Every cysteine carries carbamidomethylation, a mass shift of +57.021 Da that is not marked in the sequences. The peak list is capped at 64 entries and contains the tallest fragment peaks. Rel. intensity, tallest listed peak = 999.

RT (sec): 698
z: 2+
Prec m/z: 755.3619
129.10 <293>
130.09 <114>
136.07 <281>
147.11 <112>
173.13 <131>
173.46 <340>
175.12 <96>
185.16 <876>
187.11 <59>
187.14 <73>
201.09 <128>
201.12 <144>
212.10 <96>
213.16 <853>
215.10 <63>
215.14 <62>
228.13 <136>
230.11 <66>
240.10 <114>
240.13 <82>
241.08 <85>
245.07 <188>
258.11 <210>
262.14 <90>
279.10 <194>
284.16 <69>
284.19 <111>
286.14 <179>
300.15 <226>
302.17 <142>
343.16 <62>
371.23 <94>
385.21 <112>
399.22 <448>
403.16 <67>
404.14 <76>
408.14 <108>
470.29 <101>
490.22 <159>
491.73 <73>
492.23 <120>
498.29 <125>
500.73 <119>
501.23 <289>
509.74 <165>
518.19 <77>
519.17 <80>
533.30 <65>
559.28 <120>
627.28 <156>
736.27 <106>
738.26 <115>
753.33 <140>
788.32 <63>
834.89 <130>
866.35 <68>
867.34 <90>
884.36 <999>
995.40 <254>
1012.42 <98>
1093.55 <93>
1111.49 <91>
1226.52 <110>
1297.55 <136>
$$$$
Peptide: VLADVQPCHNNDK
Match confidence: 0.99
Other contenders: n/a
Molecular formula: C62H100N20O22S
Mass error: +3.4 ppm
Backbone bonds with an ion: 9 of 12
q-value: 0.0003
Order not shown by the fragments: V1-L2, P7-C8
Ion assignments:
y(1)-H2O 129.10
y(1)-NH3 130.09
y(1) 147.11
a(2) 185.16
int DV-CO 187.11
b(2) 213.16
int DV 215.10
int VQ 228.13
y(2) 262.14
b(3) 284.19
int ADV 286.14
int LAD 300.15
int DVQ 343.16
a(4) 371.23
b(4) 399.22
a(5) 470.29
y(4) 490.22
b(5) 498.29
y(5) 627.28
int PCHNND 738.26
y(7)-H2O 866.35
y(7)-NH3 867.34
y(7) 884.36
y(8)-NH3 995.40
y(8) 1012.42
y(9) 1111.49
y(10) 1226.52
y(11) 1297.55

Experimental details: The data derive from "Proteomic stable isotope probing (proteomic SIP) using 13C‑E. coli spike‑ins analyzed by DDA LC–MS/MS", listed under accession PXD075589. Experimental condition: organism: mouse gut microbiome with Escherichia coli spike-in; material: feces peptides spiked with E. coli peptides; treatment: 13C-labeled E. coli peptide spike-in; dose: 50 atom% 13C. Digestion of the proteins employed trypsin. Note that the data were acquired on Orbitrap Fusion with HCD fragmentation.